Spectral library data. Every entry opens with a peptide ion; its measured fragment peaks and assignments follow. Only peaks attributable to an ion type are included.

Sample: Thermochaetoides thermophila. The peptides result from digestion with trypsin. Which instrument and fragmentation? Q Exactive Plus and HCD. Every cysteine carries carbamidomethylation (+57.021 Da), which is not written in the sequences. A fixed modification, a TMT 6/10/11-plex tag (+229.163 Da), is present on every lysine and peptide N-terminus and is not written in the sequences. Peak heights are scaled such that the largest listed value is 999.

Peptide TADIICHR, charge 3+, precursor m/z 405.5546
[110.071,55] <H immonium>
[112.087,10] <R-17 immonium>
[133.043,29] <C(cam) immonium>
[156.592,11] <y2^2>
[158.092,26] <y1-17>
[175.119,172] <y1>
[228.094,13] <y3-17^2>
[230.170,49] <tag ion>
[236.607,14] <y3^2>
[270.101,14] <internal CH-28>
[293.149,12] <y4^2>
[295.150,37] <y2-17>
[298.096,66] <internal CH>
[303.222,13] <a1>
[312.177,80] <y2>
[331.217,55] <b1>
[374.259,17] <a2>
[402.254,94] <b2>
[455.180,50] <y3-17>
[472.207,414] <y3>
[517.281,999] <b3>
[568.265,16] <y4-17>
[585.291,174] <y4>
[602.370,36] <a4>
[630.365,172] <b4>
[698.376,13] <y5>
[743.449,15] <b5>
Est. probability: 99%

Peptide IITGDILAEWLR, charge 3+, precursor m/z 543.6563
[102.055,36] <E immonium>
[157.133,27] <internal LA-28>
[159.091,282] <W immonium>
[175.118,93] <y1>
[185.128,22] <internal LA>
[201.086,20] <internal AE>
[230.169,79] <tag ion>
[271.175,33] <y2-17>
[274.102,28] <internal TGD>
[288.202,38] <y2>
[315.258,39] <a1>
[343.253,162] <b1>
[387.165,26] <internal AEW>
[456.337,265] <b2>
[457.255,23] <y3-17>
[474.281,153] <y3>
[557.384,50] <b3>
[585.316,20] <y4-18>
[603.323,227] <y4>
[614.406,44] <b4>
[674.360,603] <y5>
[729.433,999] <b5>
[787.444,304] <y6>
[814.522,34] <a6>
[842.517,422] <b6>
[900.528,32] <y7>
[955.603,29] <b7>
Est. probability: 99%

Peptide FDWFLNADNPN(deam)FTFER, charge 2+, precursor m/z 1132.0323
[120.080,27] <F immonium>
[158.091,28] <y1-17>
[175.119,124] <y1>
[230.170,233] <tag ion>
[287.134,21] <y2-17>
[304.160,30] <y2>
[349.242,52] <a1>
[377.237,103] <b1>
[434.201,25] <y3-17>
[492.264,587] <b2>
[552.276,56] <y4>
[650.347,70] <a3>
[678.344,199] <b3>
[681.336,25] <y5-18>
[699.344,999] <y5>
[796.359,46] <y6-18>
[797.344,38] <y6-17>
[797.418,94] <a4>
[814.371,194] <y6>
[825.412,266] <b4>
[894.397,41] <y7-17>
[910.501,41] <a5>
[911.425,106] <y7>
[938.495,166] <b5>
[1008.443,46] <y8-17>
[1024.539,29] <a6>
[1025.469,208] <y8>
[1052.541,127] <b6>
[1123.030,50] <p-18^2>
[1123.534,115] <p-18^2 isotope>
[1140.492,43] <y9>
[1211.532,61] <y10>
[1221.566,28] <b8-17>
[1238.601,237] <b8>
[1324.650,21] <a9>
[1325.563,86] <y11>
[1335.616,21] <b9-17>
[1352.645,93] <b9>
[1438.660,78] <y12>
[1564.730,88] <b11>
[1585.722,46] <y13>
[1771.805,31] <y14>
Est. probability: 99%

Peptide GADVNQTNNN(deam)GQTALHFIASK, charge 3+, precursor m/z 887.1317
[110.071,285] <H immonium>
[230.169,140] <tag ion>
[251.150,52] <internal LH>
[257.139,51] <internal HF-28>
[285.133,121] <internal HF>
[376.275,132] <y1>
[398.218,81] <internal LHF>
[463.307,331] <y2>
[466.280,299] <y6^2>
[473.255,371] <b3>
[522.823,43] <y7^2>
[534.344,662] <y3>
[572.324,188] <b4>
[608.866,67] <y9^2>
[647.428,739] <y4>
[686.365,220] <b5>
[701.404,303] <y11^2>
[758.917,102] <y12^2>
[786.429,60] <a6>
[794.496,999] <y5>
[814.424,295] <b6>
[881.128,115] <p-18^3>
[881.458,404] <p-17^3>
[897.453,43] <b7-18>
[915.472,229] <b7>
[923.486,45] <y15^2>
[924.936,66] <b16-17^2>
[931.554,685] <y6>
[933.448,200] <b16^2>
[1006.983,130] <b17^2>
[1029.517,196] <b8>
[1044.638,215] <y7>
[1063.522,106] <b18^2>
[1115.679,84] <y8>
[1143.556,218] <b9>
[1216.722,99] <y9>
[1241.560,54] <b10-17>
[1258.584,324] <b10>
[1315.605,67] <b11>
[1316.613,72] <b11 isotope>
[1443.665,54] <b12>
[1615.749,87] <b14>
[1728.833,133] <b15>
Est. probability: 99%